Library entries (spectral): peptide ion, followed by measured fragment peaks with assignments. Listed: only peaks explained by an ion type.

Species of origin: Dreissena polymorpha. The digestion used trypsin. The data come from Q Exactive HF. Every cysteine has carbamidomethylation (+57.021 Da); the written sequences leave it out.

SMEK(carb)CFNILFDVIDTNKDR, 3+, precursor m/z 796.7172
```text
1562.82, Intensität 8 "y13"
1448.78, Intensität 10 "y12"
1335.69, Intensität 63 "y11"
1318.67, Intensität 3 "y11-NH3"
1222.60, Intensität 100 "y10"
1205.58, Intensität 6 "y10-NH3"
1075.54, Intensität 66 "y9"
1058.51, Intensität 6 "y9-NH3"
1057.53, Intensität 4 "y9-H2O"
960.51, Intensität 45 "y8"
935.46, Intensität 9 "y15^2"
861.44, Intensität 62 "y7"
855.45, Intensität 7 "y14^2"
748.36, Intensität 61 "y6"
724.89, Intensität 4 "y12^2"
668.35, Intensität 20 "y11^2"
633.33, Intensität 58 "y5"
611.81, Intensität 14 "y10^2"
538.27, Intensität 6 "y9^2"
535.23, Intensität 16 "int(CFNI)"
532.28, Intensität 10 "y4"
480.76, Intensität 6 "y8^2"
475.26, Intensität 8 "int(LFDV)"
431.22, Intensität 12 "y7^2"
422.15, Intensität 31 "int(CFN)"
418.24, Intensität 6 "y3"
376.19, Intensität 11 "int(LFD)"
375.20, Intensität 13 "int(FNI)"
362.17, Intensität 7 "int(FDV)"
348.12, Intensität 16 "b3"
341.22, Intensität 7 "int(NIL)"
308.10, Intensität 13 "int(CF)"
301.15, Intensität 4 "int(EK(carb))"
290.15, Intensität 6 "y2"
283.14, Intensität 10 "int(EK(carb)-H2O)"
280.11, Intensität 15 "int(CF-CO)"
262.12, Intensität 24 "int(FN)"
261.16, Intensität 4 "int(LF)"
228.13, Intensität 12 "int(NI)"
219.08, Intensität 34 "b2"
200.14, Intensität 11 "int(NI-CO)"
191.08, Intensität 67 "a2"
175.12, Intensität 37 "y1"
```
Chance of being right: 0.90